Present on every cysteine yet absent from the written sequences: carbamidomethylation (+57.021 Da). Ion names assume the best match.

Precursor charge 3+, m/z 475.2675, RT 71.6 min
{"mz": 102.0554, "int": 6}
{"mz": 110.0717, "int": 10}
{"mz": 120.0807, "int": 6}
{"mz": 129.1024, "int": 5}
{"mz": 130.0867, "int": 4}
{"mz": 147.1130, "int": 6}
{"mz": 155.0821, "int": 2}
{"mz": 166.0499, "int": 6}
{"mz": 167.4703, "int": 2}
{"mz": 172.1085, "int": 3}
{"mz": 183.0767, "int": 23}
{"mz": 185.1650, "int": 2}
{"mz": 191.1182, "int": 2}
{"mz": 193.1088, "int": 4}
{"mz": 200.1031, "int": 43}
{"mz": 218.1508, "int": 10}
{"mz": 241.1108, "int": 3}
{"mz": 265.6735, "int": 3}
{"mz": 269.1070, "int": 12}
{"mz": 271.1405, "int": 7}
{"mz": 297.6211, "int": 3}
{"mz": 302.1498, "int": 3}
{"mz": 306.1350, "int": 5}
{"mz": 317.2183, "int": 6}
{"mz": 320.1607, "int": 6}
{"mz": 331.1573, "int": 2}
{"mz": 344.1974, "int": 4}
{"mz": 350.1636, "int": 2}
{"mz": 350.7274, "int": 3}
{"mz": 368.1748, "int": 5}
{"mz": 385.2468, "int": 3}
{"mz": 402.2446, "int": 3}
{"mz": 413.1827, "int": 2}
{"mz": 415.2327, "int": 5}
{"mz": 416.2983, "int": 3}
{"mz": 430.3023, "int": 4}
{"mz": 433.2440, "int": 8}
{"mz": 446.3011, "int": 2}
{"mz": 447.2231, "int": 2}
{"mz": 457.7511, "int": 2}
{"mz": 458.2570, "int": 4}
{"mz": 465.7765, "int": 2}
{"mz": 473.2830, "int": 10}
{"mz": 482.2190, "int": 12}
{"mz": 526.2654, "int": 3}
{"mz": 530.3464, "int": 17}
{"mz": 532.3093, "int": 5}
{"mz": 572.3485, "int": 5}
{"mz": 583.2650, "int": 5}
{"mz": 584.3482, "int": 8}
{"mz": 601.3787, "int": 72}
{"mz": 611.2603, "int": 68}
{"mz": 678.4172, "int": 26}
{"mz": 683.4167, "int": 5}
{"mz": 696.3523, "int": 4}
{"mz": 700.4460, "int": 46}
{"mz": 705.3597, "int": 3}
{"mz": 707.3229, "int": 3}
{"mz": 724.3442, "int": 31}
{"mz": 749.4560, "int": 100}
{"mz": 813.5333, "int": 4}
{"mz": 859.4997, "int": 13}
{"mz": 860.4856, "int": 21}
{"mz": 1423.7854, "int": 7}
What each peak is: y1 147.1130 | y3 416.2983 | y4 530.3464 | y4++ 265.6735 | y5 601.3787 | y6 700.4460 | y6++ 350.7274 | y7 813.5333 | b2 269.1070 | b3 368.1748 | b4 482.2190 | b5 611.2603 | b5++ 306.1350 | b6 724.3442 | y1-H2O 129.1024 | y1-NH3 130.0867 | y5-NH3 584.3482 | y6-NH3 683.4167 | b3-H2O 350.1636 | b5-NH3++ 297.6211 | b6-NH3 707.3229 | a2 241.1108 | a5 583.2650 | a6 696.3523 | p 1423.7854 | imm E 102.0554 | imm H 110.0717
Shortlist:
  HMVNELVANLRK | confident
Molecular formula: C61H106N20O17S
Precursor error: +2.9 ppm
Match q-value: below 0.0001
Probably co-isolated: AQAFTLVAK, 2+, precursor 474.78. Ions: b2 200.1031 | y2 218.1508 | b3 271.1405 | y3 317.2183 | y4 430.3023 | y6 678.4172 | y7 749.4560

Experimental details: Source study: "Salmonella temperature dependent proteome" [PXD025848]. Source species: Salmonella enterica subsp. enterica serovar Typhimurium str. 14028S. Enzymatic digestion was performed using trypsin. The experiment used Q Exactive as its mass spectrometer.